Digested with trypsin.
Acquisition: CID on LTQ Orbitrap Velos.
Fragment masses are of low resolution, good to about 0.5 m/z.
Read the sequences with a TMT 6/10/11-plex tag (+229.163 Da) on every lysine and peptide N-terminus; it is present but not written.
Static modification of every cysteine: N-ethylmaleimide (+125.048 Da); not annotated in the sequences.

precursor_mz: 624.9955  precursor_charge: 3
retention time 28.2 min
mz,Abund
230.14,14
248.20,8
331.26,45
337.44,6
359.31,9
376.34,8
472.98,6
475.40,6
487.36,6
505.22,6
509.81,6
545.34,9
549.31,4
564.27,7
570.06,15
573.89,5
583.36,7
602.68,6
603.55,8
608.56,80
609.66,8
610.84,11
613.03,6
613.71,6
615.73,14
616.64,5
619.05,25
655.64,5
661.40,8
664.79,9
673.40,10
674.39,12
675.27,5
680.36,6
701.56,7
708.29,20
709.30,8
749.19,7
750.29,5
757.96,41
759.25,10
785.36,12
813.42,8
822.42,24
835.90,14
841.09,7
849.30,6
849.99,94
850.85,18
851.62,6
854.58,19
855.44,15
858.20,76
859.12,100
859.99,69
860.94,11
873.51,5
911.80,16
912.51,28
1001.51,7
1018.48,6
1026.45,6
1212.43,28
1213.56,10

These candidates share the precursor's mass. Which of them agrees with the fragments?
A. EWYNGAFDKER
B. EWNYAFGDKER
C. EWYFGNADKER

Choose C, EWYFGNADKER. How many b and y ions match? 12 for A, 10 for B and 16 for C.

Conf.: 99%
Annotated peaks:
849.99	b10^2
331.26	a1
757.96	y10^2
912.51	b5
1212.43	b8
619.05	precursor-H2O^3
708.29	b3
785.36	b9^2
1213.56	b8 iso1
359.31	b1
664.79	y9^2
545.34	b2
661.40	y3
709.30	b3 iso1
1001.51	y7-NH3
583.36	y8^2
841.09	b10-H2O^2
680.36	a3
1026.45	b6
509.81	y7^2
1018.48	y7
549.31	b7^2